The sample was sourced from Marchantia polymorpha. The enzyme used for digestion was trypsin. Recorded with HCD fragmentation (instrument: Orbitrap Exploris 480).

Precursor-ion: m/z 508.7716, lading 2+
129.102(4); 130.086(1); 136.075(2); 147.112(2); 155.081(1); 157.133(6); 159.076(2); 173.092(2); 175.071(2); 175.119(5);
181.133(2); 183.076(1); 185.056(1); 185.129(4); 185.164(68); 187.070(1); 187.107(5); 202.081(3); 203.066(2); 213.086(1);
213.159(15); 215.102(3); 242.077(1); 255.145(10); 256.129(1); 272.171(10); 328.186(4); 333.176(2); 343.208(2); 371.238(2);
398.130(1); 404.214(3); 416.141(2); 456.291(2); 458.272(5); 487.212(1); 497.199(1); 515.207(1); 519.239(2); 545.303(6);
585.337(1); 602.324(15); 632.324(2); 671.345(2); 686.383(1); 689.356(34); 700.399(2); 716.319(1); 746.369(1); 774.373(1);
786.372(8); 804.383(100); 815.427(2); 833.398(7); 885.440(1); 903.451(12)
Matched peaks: 175.119 (y1) | 272.171 (y2) | 371.238 (y3) | 458.272 (y4) | 545.303 (y5) | 602.324 (y6) | 689.356 (y7) | 804.383 (y8) | 903.451 (y9) | 213.159 (b2) | 328.186 (b3) | 255.145 (y2-NH3) | 671.345 (y7-H2O) | 786.372 (y8-H2O) | 885.440 (y9-H2O) | 185.164 (a2) | 175.071 (internal SS) | 185.056 (internal DS-H2O) | 187.107 (internal SV) | 203.066 (internal DS) | 215.102 (internal VD)
What it could be:
1) LVDSGSSVPR, near certain
Elemental formula: C42H73N13O16; Measured neutral mass: 1015.529 Da; Residues the ladder does not order: none
Further peaks fit a co-eluting peptide: IASNLDAADK, charge 2, m/z 509.26; its peaks: 147.112 (y1) | 185.129 (b2) | 333.176 (y3) | 404.214 (y4) | 519.239 (y5) | 632.324 (y6) | 746.369 (y7) | 833.398 (y8)